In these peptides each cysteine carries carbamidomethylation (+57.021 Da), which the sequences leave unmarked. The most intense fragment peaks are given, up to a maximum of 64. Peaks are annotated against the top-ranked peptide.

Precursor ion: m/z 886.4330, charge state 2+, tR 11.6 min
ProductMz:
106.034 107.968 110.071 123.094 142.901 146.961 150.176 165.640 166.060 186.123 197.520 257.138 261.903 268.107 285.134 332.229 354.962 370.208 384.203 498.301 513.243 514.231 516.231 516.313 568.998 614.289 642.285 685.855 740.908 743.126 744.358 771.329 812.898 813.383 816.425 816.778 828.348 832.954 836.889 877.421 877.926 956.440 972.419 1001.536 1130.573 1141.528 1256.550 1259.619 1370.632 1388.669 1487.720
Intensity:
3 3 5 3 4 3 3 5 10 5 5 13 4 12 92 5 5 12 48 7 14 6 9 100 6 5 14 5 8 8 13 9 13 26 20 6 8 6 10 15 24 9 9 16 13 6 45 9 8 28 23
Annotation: [(110.071, "immonium H"), (186.123, "int. GK"), (257.138, "a_2"), (285.134, "b_2"), (332.229, "y_3"), (370.208, "int. PSGK"), (384.203, "b_3"), (498.301, "y_5-H2O"), (513.243, "b_4"), (516.313, "y_5"), (614.289, "a_5"), (642.285, "b_5"), (744.358, "y_14++"), (771.329, "b_6"), (812.898, "y_15++"), (813.383, "b_15++"), (816.425, "y_8"), (828.348, "b_7"), (877.421, "precursor-H2O++"), (877.926, "precursor-NH3++"), (956.440, "b_8"), (1001.536, "y_10"), (1130.573, "y_11"), (1141.528, "b_10"), (1256.550, "b_11"), (1259.619, "y_12"), (1370.632, "y_13-H2O"), (1388.669, "y_13"), (1487.720, "y_14")]
Peptide: FHVEEEGKGQDPSGKK
Conf.: 99%
Modified residues: none | Formula: C76H118N22O27 | Calculated monoisotopic mass: 1770.8537 Da | Precursor mass error: -1.3 ppm | Share of listed intensity explained: 82% | Backbone bonds with an ion: 12 of 15 | Organism: Homo sapiens | Neutral mass: 1770.851 Da

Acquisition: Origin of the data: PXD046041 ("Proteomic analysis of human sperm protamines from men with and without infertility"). Sample source (organism): Homo sapiens. Recorded for this sample: material: sperm; extract: acid-extracted protamines, gel bands of protamine 1 and 2. The protease here was trypsin. The mass spectrometer used for acquisition was Orbitrap Fusion Lumos.